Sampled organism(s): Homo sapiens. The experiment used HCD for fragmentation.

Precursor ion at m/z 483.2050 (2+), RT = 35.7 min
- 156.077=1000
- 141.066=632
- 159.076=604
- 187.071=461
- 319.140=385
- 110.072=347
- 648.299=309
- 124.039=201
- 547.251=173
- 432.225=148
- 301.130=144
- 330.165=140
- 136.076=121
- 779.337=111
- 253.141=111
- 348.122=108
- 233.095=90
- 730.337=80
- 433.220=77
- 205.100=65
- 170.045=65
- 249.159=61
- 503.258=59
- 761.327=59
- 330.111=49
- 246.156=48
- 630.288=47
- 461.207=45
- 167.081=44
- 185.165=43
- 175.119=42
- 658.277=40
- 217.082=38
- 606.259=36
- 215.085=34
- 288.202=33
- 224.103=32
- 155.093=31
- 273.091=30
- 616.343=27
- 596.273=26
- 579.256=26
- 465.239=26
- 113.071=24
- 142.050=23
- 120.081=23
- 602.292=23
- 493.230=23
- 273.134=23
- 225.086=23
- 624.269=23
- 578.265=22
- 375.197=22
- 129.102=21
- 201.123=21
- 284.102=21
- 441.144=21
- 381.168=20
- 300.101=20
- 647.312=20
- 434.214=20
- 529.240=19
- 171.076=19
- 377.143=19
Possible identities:
1. GQ[Deamidated]MTDLYH	99%
Formula: C41H60N10O15S
Theoretical neutral mass: 964.3960 Da
Precursor error: -0.6 ppm
Bonds covered: 6 of 7
Source protein: Pregnancy-specific beta-1-glycoprotein 6 (PSG6, Q00889)
Residues: 70-77
Peak labels:
- 156.077=1000 <y1>
- 141.066=632 <none>
- 159.076=604 <a2>
- 187.071=461 <b2>
- 319.140=385 <y2>
- 110.072=347 <imm. H>
- 648.299=309 <y5>
- 124.039=201 <none>
- 547.251=173 <y4>
- 432.225=148 <y3>
- 301.130=144 <y2-H2O>
- 330.165=140 <internal TDL>
- 136.076=121 <imm. Y>
- 779.337=111 <y6>
- 253.141=111 <none>
- 348.122=108 <internal MTD>
- 233.095=90 <internal MT>
- 730.337=80 <none>
- 433.220=77 <none>
- 205.100=65 <internal MT-CO>
- 170.045=65 <b2-NH3>
- 249.159=61 <none>
- 503.258=59 <none>
- 761.327=59 <y6-H2O>
- 330.111=49 <internal MTD-H2O>
- 246.156=48 <none>
- 630.288=47 <y5-H2O>
- 461.207=45 <internal MTDL>
- 167.081=44 <none>
- 185.165=43 <none>
- 175.119=42 <none>
- 658.277=40 <none>
- 217.082=38 <internal TD>
- 606.259=36 <none>
- 215.085=34 <internal MT-H2O>
- 288.202=33 <none>
- 224.103=32 <none>
- 155.093=31 <none>
- 273.091=30 <none>
- 616.343=27 <none>
- 596.273=26 <none>
- 579.256=26 <none>
- 465.239=26 <none>
- 113.071=24 <none>
- 142.050=23 <none>
- 120.081=23 <none>
- 602.292=23 <none>
- 493.230=23 <internal TDLY>
- 273.134=23 <none>
- 225.086=23 <none>
- 624.269=23 <none>
- 578.265=22 <none>
- 375.197=22 <none>
- 129.102=21 <none>
- 201.123=21 <none>
- 284.102=21 <none>
- 441.144=21 <none>
- 381.168=20 <y6-H2O++>
- 300.101=20 <b3-H2O>
- 647.312=20 <none>
- 434.214=20 <none>
- 529.240=19 <y4-H2O>
- 171.076=19 <none>
- 377.143=19 <none>